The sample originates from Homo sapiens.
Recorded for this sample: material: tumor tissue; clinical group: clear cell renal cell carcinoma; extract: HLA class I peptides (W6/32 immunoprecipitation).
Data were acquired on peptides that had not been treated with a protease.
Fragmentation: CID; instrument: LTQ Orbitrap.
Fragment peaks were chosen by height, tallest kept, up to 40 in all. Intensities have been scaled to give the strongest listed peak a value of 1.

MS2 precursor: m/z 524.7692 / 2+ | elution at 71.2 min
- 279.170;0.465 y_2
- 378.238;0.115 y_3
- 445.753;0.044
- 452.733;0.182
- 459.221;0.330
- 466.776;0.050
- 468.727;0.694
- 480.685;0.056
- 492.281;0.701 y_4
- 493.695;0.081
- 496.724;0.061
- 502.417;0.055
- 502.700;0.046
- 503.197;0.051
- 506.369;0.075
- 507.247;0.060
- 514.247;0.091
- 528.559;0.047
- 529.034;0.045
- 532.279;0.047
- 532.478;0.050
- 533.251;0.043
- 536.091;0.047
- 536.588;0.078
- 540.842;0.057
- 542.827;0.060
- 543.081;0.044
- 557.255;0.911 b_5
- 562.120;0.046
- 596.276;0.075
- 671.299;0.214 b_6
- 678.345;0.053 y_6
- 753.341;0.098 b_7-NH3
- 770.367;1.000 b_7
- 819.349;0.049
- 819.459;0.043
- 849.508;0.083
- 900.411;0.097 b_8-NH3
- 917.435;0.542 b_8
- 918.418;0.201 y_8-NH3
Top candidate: LEQGENVFL, confident, 99%
Chemical formula: C47H73N11O16
Theoretical neutral mass: 1047.5237 Da
Share of listed intensity explained: 62%
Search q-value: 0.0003
Source protein: Complement C1q subcomponent subunit B (C1QB, P02746)
Protein positions: 216-224
Protein's organism: Homo sapiens
Precursor neutral mass: 1047.524 Da
Residues whose order the peaks leave open: L1-Q3, G4-E5